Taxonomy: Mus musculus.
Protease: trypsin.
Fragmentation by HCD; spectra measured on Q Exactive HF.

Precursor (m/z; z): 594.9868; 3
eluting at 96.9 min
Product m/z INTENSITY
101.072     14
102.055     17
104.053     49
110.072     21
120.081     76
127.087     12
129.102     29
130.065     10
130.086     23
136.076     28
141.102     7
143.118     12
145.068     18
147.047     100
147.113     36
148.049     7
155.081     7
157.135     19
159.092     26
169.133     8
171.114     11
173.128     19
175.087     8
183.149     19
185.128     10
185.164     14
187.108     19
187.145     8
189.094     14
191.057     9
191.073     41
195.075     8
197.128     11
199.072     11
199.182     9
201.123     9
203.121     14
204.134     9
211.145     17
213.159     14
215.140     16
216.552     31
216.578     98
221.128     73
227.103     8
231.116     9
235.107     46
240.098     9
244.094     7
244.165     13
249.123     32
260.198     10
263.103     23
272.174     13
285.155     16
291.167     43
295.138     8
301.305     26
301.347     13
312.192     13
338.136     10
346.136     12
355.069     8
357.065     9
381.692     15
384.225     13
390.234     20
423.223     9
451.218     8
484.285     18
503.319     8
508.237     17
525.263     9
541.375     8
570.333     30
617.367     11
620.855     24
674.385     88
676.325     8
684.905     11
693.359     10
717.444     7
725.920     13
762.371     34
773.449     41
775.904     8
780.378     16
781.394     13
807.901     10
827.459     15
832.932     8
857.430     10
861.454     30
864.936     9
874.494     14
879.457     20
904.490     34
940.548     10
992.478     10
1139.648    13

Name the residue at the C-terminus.
The residue is lysine (K).

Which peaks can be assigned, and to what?
147.113,y1
204.134,y2
291.167,y3
390.234,y4
503.319,y5
617.367,y6
674.385,y7
773.449,y8
904.490,y9
525.263,b5
693.359,b7
780.378,b8
879.457,b9
129.102,y1-H2O
130.086,y1-NH3
187.108,y2-NH3
338.136,b3-NH3
451.218,b4-NH3
508.237,b5-NH3
676.325,b7-NH3
762.371,b8-H2O
861.454,b9-H2O
992.478,b10-H2O
101.072,a1
285.155,internal GNL
384.225,internal VGNL
102.055,immonium E
104.053,immonium M

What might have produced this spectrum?
QPEIGPASVMVGNLVSGK [99%]

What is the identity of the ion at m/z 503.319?
That peak, m/z 503.319, is y5: the last 5 residues (LVSGK), charge 1+.

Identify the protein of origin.
Disco interacting protein 2 homolog C (Dip2c, E9PWR4), residues 931 to 948.